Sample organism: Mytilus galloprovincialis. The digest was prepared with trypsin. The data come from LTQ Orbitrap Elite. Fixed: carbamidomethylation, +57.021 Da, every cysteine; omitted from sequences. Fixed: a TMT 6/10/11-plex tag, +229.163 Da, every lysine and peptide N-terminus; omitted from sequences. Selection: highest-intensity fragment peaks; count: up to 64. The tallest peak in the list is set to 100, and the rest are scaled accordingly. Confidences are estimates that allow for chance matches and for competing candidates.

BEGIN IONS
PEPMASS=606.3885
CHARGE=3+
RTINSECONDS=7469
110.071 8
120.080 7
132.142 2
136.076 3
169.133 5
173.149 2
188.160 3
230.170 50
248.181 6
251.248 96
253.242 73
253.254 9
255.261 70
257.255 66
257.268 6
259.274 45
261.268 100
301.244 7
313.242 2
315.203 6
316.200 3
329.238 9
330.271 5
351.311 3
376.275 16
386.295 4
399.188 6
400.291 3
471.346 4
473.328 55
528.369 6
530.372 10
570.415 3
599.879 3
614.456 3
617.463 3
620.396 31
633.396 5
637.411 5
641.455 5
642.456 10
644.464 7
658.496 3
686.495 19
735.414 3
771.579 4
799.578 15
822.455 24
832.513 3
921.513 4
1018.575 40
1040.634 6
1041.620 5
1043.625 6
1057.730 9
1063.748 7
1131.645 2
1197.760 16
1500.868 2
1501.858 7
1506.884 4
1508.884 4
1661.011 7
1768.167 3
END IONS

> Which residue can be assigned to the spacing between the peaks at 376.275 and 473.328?
Measured gap 97.053 versus residue mass 97.053: a match to proline (P).

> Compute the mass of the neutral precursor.
(m/z − 1.00728) × 3 = 1816.144 Da.

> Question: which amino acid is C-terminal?
The residue is lysine (K).

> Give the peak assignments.
376.275 [y1] | 473.328 [y2] | 620.396 [y3] | 822.455 [y5] | 1018.575 [y7] | 329.238 [b1] | 686.495 [b2] | 799.578 [b3] | 400.291 [b3++] | 1197.760 [b7] | 301.244 [a1] | 658.496 [a2] | 771.579 [a3] | 399.188 [internal PVSD] | 120.080 [imm F] | 230.170 [intact tag]

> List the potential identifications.
VKIPVSDFPK
How sure: 99%

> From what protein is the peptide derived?
KH domain-containing, RNA-binding, signal transduction-associated protein 2 (MGAL_10B024109, A0A8B6BSC1), residues 117 to 126; number of other genes with the same peptide: 1.

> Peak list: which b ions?
b1, b2, b3 and b7.

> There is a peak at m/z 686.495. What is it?
At m/z 686.495: b2, corresponding to the first 2 residues (VK), charge 1+.